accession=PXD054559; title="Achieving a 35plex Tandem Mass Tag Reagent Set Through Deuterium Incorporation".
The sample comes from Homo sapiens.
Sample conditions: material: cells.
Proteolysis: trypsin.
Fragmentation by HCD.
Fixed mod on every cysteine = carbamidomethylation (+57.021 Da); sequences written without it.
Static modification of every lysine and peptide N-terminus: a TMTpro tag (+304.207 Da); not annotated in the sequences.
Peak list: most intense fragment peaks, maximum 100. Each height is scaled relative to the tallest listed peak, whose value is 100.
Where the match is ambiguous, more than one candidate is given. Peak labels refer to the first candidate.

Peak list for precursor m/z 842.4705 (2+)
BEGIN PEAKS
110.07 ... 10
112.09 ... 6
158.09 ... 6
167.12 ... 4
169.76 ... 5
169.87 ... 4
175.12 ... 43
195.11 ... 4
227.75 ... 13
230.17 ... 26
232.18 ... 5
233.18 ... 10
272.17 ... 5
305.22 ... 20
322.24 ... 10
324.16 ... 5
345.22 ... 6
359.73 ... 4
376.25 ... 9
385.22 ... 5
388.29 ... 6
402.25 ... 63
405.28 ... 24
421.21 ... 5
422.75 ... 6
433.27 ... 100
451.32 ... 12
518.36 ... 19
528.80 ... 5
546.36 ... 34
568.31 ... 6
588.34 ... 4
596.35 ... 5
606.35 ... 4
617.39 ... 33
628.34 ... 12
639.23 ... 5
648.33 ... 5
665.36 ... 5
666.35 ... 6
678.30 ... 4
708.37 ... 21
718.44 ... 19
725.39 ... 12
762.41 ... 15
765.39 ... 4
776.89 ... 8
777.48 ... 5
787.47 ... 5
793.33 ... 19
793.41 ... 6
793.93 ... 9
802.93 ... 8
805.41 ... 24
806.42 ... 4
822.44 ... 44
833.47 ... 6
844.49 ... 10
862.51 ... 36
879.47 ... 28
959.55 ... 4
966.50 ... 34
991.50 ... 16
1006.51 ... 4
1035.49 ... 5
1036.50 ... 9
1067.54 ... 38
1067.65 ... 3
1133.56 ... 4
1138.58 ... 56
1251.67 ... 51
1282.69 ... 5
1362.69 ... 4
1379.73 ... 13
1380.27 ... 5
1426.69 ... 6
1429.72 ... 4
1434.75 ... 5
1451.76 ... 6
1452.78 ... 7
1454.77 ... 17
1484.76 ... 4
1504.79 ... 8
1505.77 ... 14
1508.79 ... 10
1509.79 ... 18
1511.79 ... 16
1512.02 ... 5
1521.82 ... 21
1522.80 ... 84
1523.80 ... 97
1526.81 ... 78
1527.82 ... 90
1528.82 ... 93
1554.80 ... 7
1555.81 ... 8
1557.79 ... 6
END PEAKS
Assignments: 175.12 -> y1 +R, 345.22 -> y3 +GL, 402.25 -> y4 +G, 628.34 -> y6 +PE, 725.39 -> y7 +P, 822.44 -> y8 +P, 879.47 -> y9 +G, 966.50 -> y10 +S, 1067.54 -> y11 +T, 1138.58 -> y12 +A, 1251.67 -> y13 +I, 433.27 -> b1 +Q, 546.36 -> b2 +I, 617.39 -> b3 +A, 718.44 -> b4 +T, 959.55 -> b7 +SGP, 1282.69 -> b10 +PPE, 158.09 -> y1-NH3, 385.22 -> y4-NH3, 708.37 -> y7-NH3, 787.47 -> b5-H2O, 844.49 -> b6-H2O, 1379.73 -> b12-NH3, 405.28 -> a1, 518.36 -> a2, 833.47 -> prec-H2O(2+), 167.12 -> PP-CO internal, 195.11 -> PP internal, 324.16 -> PPE internal, 421.21 -> PPPE internal, 112.09 -> imm(R-NH3), 305.22 -> whole tag
Assignment: QIATSGPPPEGGLR, 0.99
Error: -0.7 ppm; Intensity explained: 43%; Protein: Small VCP/p97-interacting protein (SVIP, Q8NHG7); Neutral mass: 1682.926 Da; Stretches of unproven order: P9-E10, G12-L13